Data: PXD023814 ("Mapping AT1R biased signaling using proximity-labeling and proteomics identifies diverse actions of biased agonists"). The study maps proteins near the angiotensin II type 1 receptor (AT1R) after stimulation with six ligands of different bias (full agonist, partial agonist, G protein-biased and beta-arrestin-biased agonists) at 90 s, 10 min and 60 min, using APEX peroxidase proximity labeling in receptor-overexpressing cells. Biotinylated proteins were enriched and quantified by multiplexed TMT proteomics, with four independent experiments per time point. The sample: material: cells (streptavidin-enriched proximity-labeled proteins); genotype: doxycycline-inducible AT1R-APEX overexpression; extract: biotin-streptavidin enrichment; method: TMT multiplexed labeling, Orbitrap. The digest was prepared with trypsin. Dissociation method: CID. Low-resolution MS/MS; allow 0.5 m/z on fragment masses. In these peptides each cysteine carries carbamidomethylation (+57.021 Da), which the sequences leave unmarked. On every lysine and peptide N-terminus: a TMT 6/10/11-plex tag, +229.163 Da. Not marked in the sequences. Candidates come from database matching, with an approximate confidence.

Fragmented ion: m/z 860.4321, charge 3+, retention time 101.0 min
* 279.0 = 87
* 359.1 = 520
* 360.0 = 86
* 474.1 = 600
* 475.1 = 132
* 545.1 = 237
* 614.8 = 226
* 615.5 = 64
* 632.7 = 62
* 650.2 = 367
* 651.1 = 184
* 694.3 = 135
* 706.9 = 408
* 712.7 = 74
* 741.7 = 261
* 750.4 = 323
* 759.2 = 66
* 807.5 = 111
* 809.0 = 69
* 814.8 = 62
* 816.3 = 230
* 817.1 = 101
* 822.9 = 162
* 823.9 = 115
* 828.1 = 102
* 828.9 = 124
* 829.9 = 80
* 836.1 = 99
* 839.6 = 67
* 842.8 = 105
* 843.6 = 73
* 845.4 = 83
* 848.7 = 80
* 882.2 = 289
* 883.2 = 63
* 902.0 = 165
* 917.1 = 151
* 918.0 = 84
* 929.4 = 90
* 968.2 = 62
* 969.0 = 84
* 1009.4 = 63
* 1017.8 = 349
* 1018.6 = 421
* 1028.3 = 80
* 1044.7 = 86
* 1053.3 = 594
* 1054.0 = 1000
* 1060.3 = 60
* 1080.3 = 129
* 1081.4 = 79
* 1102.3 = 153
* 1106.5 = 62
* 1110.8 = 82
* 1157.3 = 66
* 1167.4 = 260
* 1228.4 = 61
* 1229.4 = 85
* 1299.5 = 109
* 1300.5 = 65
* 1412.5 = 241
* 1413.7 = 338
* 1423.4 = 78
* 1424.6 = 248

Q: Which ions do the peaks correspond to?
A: 474.1 -> y4 | 545.1 -> y5 +A | 759.2 -> y7 +DV | 816.3 -> y8 +G | 1080.3 -> y10 +YT | 1167.4 -> y11 +S | 929.4 -> b9 | 1028.3 -> b10 +V | 1157.3 -> b11 +E | 1228.4 -> b12 +A | 614.8 -> b12(2+) | 1299.5 -> b13 +A | 650.2 -> b13(2+) | 1412.5 -> b14 +I | 706.9 -> b14(2+) | 750.4 -> b15(2+) +S | 882.2 -> b17(2+) +YT | 969.0 -> b19(2+) +GD | 1017.8 -> b20(2+) +V | 1054.0 -> b21(2+) +A | 822.9 -> b16-18(2+) | 902.0 -> b18-18(2+) | 1044.7 -> b21-18(2+) | 359.1 -> y3 or b1 | 1110.8 -> y24(2+) or b22(2+) | 475.1 -> y4 isotope | 817.1 -> y8 isotope | 1081.4 -> y10 isotope | 1300.5 -> b13 isotope

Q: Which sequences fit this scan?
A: EAAGSAGGVVEAAISYTGDVADPSR
Probability correct: 0.99

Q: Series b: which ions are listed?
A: b9, b10, b11, b12, b13, b14, b15, b17, b19, b20 and b21.

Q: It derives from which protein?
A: Pyruvate carboxylase, mitochondrial (PC, P11498), residues 691 to 715.